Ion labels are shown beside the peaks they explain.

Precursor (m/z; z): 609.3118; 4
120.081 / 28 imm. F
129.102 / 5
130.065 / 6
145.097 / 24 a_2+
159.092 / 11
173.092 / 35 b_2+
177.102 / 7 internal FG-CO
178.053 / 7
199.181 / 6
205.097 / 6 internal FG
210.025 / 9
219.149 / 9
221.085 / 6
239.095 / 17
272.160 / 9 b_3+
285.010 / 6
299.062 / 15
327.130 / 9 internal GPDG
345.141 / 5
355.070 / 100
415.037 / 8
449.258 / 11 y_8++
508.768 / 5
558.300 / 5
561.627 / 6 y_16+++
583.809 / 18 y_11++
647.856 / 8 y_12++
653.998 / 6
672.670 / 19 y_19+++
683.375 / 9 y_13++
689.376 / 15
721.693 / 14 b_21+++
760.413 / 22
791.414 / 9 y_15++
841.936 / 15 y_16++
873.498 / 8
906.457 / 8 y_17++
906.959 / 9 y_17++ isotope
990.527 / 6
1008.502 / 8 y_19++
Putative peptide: TAVFGFETSEAKGPDGMALPRPR, very strong
Modifications: none
Chemical formula: C107H168N30O33S
Calculated monoisotopic mass: 2433.2111 Da
Precursor error: +2.9 ppm
Backbone bonds with an ion: 11 of 22
Protein: Major vault protein (MVP, Q14764)
Observed mass: 2433.218 Da
Order not fixed by the main ion series: T1-A2, G5-F6, S9-E10, G13-D15, G16-R21, P22-R23

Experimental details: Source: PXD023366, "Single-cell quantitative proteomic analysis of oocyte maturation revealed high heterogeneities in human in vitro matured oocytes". The biological material was derived from Homo sapiens. Digestion of the proteins employed trypsin. MS2 spectra: HCD, acquired on Q Exactive HF.